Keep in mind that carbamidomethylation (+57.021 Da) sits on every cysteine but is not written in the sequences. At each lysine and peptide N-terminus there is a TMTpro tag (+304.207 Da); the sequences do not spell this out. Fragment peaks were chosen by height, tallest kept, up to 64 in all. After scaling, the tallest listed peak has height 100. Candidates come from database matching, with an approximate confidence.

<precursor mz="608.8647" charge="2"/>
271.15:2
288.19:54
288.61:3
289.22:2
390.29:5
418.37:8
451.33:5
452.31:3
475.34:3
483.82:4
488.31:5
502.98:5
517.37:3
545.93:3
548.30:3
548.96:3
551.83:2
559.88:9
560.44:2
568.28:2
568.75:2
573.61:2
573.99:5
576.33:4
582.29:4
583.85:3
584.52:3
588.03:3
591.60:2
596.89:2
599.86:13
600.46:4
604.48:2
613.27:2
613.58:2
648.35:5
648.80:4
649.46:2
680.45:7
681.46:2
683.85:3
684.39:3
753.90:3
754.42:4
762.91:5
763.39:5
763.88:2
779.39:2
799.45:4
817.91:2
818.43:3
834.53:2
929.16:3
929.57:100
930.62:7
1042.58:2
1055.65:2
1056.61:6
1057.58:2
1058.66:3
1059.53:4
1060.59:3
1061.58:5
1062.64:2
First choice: LGEPLDIR
Certainty: 0.90
Lower-ranked matches: -
Intensity explained: 53%; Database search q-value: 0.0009; Species: Streptomyces formicae; Neutral mass: 1215.715 Da; Stretches of unproven order: P4-D6
Fragment matches:
288.19 → y2
390.29 → a1
418.37 → b1
475.34 → b2
576.33 → a3
599.86 → p-18^2
604.48 → b3
799.45 → y7
929.57 → b6
930.62 → b6 M+1
1042.58 → b7

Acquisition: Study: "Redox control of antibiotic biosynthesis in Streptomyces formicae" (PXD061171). Organism: Streptomyces formicae. Recorded for this sample: material: whole-cell biomass; medium: SFM agar; time: 5 days growth. The digestion used trypsin. The spectra come from Orbitrap Eclipse, and fragmentation was by CID. Fragment masses are of low resolution, good to about 0.5 m/z.